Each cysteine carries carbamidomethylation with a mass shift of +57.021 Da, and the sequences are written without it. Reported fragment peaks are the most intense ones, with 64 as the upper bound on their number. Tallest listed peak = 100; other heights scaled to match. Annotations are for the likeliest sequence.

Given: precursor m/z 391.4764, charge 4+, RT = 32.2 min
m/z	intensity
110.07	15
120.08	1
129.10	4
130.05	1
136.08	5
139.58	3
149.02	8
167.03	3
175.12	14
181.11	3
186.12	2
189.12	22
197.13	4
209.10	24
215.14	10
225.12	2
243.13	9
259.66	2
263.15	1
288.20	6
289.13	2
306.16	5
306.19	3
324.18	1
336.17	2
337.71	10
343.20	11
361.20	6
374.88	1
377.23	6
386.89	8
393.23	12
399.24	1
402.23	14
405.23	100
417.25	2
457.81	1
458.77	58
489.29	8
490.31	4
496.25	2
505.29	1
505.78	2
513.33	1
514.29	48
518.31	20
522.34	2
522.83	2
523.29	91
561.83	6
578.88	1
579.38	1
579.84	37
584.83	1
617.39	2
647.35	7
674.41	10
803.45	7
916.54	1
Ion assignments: y1 +R 175.12, y2 +W 361.20, y3 +K 489.29, y4 +K 617.39, y5 +G 674.41, y5^2+ 337.71, y6 +E 803.45, y6^2+ 402.23, y7 +L 916.54, y7^2+ 458.77, y7^3+ 306.19, y8^2+ +E 523.29, y9^2+ +L 579.84, y9^3+ 386.89, b2 +HA 209.10, b3 +P 306.16, b4 +V 405.23, b5 +L 518.31, b5^2+ 259.66, b6 +E 647.35, b6^2+ 324.18, y6-18^2+ 393.23, y8-18^2+ 514.29, a2 181.11, a4 377.23, GK internal 186.12, PV internal 197.13, LE-28 internal 215.14, LE-18 internal 225.12, LE internal 243.13, imm(H) 110.07
Likeliest peptide: HAPVLELEGKKWR
Probability correct: 0.99
Lower-ranked matches: none found
Elemental formula: C72H115N21O18 | Calculated monoisotopic mass: 1561.8729 Da | Mass error: +2.3 ppm | Matched intensity: 85% | Backbone bonds with an ion: 11 of 12 | Taxon: Homo sapiens | Order taken from the database: H1-A2

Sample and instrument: Sample species: Homo sapiens. Enzyme used for proteolysis: trypsin. Peptides were fragmented with HCD.